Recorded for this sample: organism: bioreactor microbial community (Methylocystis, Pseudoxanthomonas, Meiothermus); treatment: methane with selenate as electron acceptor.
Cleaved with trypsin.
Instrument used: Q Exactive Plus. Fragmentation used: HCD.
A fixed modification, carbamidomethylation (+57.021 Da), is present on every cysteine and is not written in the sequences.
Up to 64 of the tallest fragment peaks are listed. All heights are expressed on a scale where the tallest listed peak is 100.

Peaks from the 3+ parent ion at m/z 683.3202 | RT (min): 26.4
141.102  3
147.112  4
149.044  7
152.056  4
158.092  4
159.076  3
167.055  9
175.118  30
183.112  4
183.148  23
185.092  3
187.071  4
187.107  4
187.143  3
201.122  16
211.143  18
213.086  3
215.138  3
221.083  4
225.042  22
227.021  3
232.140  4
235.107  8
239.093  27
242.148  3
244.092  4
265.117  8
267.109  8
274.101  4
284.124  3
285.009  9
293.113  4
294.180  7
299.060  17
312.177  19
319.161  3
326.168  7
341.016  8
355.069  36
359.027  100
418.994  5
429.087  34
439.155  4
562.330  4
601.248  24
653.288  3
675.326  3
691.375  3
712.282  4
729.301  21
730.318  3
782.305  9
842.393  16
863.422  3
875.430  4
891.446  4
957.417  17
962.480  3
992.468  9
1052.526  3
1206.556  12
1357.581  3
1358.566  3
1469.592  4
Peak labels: 158.092: y1-NH3 | 175.118: y1 | 183.148: a2 | 211.143: b2 | 294.180: b3-H2O | 312.177: y2 | 439.155: int HEGD | 562.330: b5 | 601.248: y4 | 691.375: b6 | 712.282: y5-NH3 | 729.301: y5 | 842.393: y6 | 863.422: b8 | 957.417: y7 | 992.468: b9 | 1206.556: b11 | 1357.581: y11 | 1469.592: y12-NH3
Likeliest peptide: [Delta:H(2)C(2)]-LATLHEGDEVDIQCEHR
Reliability: very likely
Mods: an acetaldehyde adduct on the N-terminus; Monoisotopic mass: 2046.9429 Da; Matched intensity: 35%; Bonds covered: 11 of 16; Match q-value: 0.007; Order not shown by the fragments: L1-A2, T3-H5, G7-D8, C14-E15